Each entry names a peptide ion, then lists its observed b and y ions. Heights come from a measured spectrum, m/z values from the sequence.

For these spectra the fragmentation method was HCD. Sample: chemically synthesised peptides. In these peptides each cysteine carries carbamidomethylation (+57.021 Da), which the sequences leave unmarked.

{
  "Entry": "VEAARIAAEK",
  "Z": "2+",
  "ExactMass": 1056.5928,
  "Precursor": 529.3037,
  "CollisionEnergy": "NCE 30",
  "ms2": [[147.11,100.0,"y1"],[276.16,33.0,"y2"],[347.19,20.0,"y3"],[356.21,27.0,"b7²⁺"],[418.23,13.0,"y4"],[640.38,45.0,"b6"],[711.41,49.0,"b7"],[782.45,68.0,"b8"],[911.49,81.0,"b9"]]
}

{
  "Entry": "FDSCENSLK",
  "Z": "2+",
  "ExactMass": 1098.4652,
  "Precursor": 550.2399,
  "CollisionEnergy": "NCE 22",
  "ms2": [[147.11,11.0,"y1"],[260.20,5.0,"y2"],[263.10,55.0,"b2"],[347.23,6.0,"y3"],[350.13,8.0,"b3"],[419.19,20.0,"y7²⁺"],[461.27,12.0,"y4"],[476.71,2.0,"y8²⁺"],[510.17,1.0,"b4"],[590.31,18.0,"y5"],[639.21,3.0,"b5"],[750.35,17.0,"y6"],[753.25,1.0,"b6"],[837.38,100.0,"y7"],[952.40,35.0,"y8"]]
}

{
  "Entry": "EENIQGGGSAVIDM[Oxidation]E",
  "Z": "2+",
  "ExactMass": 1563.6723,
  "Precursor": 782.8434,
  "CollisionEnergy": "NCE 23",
  "ms2": [[148.06,13.7,"y1"],[259.09,21.6,"b2"],[295.10,54.9,"y2"],[373.14,27.4,"b3"],[410.12,100.0,"y3"],[486.22,29.4,"b4"],[523.21,58.8,"y4"],[614.28,23.5,"b5"],[622.28,31.4,"y5"],[693.31,19.6,"y6"],[894.39,11.8,"y9"],[951.41,62.7,"y10"],[1042.48,29.4,"b11"],[1079.47,21.6,"y11"],[1155.56,23.5,"b12"],[1270.59,13.7,"b13"]]
}

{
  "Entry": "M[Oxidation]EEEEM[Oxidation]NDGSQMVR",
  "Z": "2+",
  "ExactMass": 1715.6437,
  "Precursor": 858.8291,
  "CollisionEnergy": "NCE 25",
  "ms2": [[175.12,67.0,"y1"],[274.19,20.0,"y2"],[277.09,98.0,"b2"],[405.23,19.0,"y3"],[406.13,76.0,"b3"],[535.17,47.0,"b4"],[664.21,55.0,"b5"],[677.34,53.0,"y6"],[792.37,19.0,"y7"],[906.41,51.0,"y8"],[1040.32,15.0,"b8"],[1053.45,100.0,"y9"],[1182.49,67.0,"y10"],[1311.53,76.0,"y11"],[1440.57,64.0,"y12"]]
}

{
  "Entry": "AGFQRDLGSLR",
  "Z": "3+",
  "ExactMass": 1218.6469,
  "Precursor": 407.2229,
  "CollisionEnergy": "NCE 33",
  "ms2": [[129.07,10.0,"b2"],[175.12,31.0,"y1"],[276.13,3.0,"b3"],[288.20,8.0,"y2"],[375.24,7.0,"y3"],[408.74,10.0,"y7²⁺"],[432.26,34.0,"y4"],[472.77,38.0,"y8²⁺"],[545.34,19.0,"y5"],[546.30,37.0,"y9²⁺"],[574.81,100.0,"y10²⁺"],[660.37,13.0,"y6"],[675.32,5.0,"b6"]]
}

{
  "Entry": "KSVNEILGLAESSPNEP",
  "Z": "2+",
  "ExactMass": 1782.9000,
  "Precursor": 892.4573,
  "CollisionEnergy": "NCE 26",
  "ms2": [[116.07,22.8,"y1"],[216.13,3.3,"b2"],[315.20,4.3,"b3"],[359.16,12.0,"y3"],[429.25,5.4,"b4"],[456.21,100.0,"y4"],[543.24,18.5,"y5"],[558.29,10.9,"b5"],[630.27,5.4,"y6"],[671.37,38.0,"b6"],[713.38,5.4,"b14²⁺"],[759.32,6.5,"y7"],[770.40,8.7,"b15²⁺"],[784.46,58.7,"b7"],[830.35,21.7,"y8"],[834.93,89.1,"b16²⁺"],[841.48,15.2,"b8"],[943.44,6.5,"y9"],[954.56,83.7,"b9"],[1000.46,10.9,"y10"],[1025.60,40.2,"b10"],[1113.54,9.8,"y11"],[1154.64,30.4,"b11"],[1241.67,19.6,"b12"],[1328.71,51.1,"b13"]]
}

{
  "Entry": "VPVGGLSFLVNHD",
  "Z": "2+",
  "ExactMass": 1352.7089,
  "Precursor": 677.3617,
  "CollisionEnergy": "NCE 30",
  "ms2": [[134.04,6.0,"y1"],[197.13,56.0,"b2"],[271.10,21.0,"y2"],[296.20,9.0,"b3"],[353.22,7.0,"b4"],[385.15,21.0,"y3"],[484.22,9.0,"y4"],[597.30,13.0,"y5"],[627.83,100.0,"y12²⁺"],[744.37,8.0,"y6"],[831.40,23.0,"y7"],[870.51,8.0,"b9"],[944.48,6.0,"y8"],[969.58,4.0,"b10"],[1001.51,8.0,"y9"],[1058.53,61.0,"y10"],[1083.62,5.0,"b11"],[1157.59,32.0,"y11"],[1254.65,8.0,"y12"]]
}

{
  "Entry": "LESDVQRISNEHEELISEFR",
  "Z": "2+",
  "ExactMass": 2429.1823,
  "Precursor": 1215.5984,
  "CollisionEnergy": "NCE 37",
  "ms2": [[175.12,56.0,"y1"],[243.13,24.0,"b2"],[322.19,100.0,"y2"],[445.19,17.0,"b4"],[538.26,16.0,"y4"],[651.35,11.0,"y5"],[704.84,17.0,"b12²⁺"],[764.43,35.0,"y6"],[769.37,47.0,"b13²⁺"],[828.42,9.0,"b7"],[833.89,70.0,"b14²⁺"],[890.43,11.0,"b15²⁺"],[893.47,27.0,"y7"],[993.51,64.0,"y16²⁺"],[1022.52,16.0,"y8"],[1051.02,9.0,"y17²⁺"],[1094.54,22.0,"y18²⁺"],[1142.58,20.0,"b10"],[1159.57,47.0,"y9"],[1271.62,30.0,"b11"],[1288.62,10.0,"y10"],[1489.69,35.0,"y12"],[1602.78,24.0,"y13"]]
}

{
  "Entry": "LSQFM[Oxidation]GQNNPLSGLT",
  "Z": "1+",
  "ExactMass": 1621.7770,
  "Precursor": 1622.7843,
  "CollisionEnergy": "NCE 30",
  "ms2": [[329.18,14.0,"b3"],[476.25,15.0,"b4"],[587.34,100.0,"y6"],[623.29,42.0,"b5"],[680.31,15.0,"b6"],[701.38,14.0,"y7"],[808.37,39.0,"b7"],[922.41,42.0,"b8"],[1000.51,14.0,"y10"],[1036.45,77.0,"b9"],[1133.50,13.0,"b10"],[1147.54,8.0,"y11"],[1246.59,10.0,"b11"]]
}

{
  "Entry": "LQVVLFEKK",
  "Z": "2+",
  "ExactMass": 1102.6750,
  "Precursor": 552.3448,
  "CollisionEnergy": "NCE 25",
  "ms2": [[147.11,7.0,"y1"],[242.15,100.0,"b2"],[275.21,15.0,"y2"],[341.22,28.0,"b3"],[404.25,4.0,"y3"],[431.77,4.0,"y7²⁺"],[440.29,8.0,"b4"],[495.80,20.0,"y8²⁺"],[551.32,14.0,"y4"],[553.37,4.0,"b5"],[664.40,20.0,"y5"],[700.44,2.0,"b6"],[763.47,40.0,"y6"],[829.48,4.0,"b7"],[862.54,89.0,"y7"],[990.60,3.0,"y8"]]
}